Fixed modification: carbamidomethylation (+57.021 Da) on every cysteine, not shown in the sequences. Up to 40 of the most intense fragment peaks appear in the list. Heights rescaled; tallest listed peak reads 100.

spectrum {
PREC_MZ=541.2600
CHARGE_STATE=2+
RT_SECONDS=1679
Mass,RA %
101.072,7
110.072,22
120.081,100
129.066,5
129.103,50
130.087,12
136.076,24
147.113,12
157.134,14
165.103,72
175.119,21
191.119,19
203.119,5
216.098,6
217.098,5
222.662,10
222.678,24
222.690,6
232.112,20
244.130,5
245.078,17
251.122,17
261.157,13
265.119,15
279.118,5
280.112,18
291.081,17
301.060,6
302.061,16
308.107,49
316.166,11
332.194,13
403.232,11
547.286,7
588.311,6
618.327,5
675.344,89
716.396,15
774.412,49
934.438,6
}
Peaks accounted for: 147.113 y1 +K, 261.157 y2 +N, 332.194 y3 +A, 547.286 y5 +SQ, 618.327 y6 +A, 675.344 y7 +G, 774.412 y8 +V, 934.438 y9 +C, 308.107 b2 +FC, 129.103 y1-18, 130.087 y1-17, 244.130 y2-17, 280.112 a2, 129.066 int GA, 216.098 int SQ, 101.072 immonium Q, 120.081 immonium F
First choice: FCVGASQANK
Chance of being right: 99%
Next best: nothing close
Theoretical neutral mass: 1080.5022 Da; Matched intensity: 54%; Species: Homo sapiens; Precursor neutral mass: 1080.505 Da; Stretches of unproven order: S6-Q7

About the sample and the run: The sample is from Homo sapiens. Experimental condition: material: bladder tissue; method: LC-MS/MS, Q Exactive HF. Fragmentation by HCD.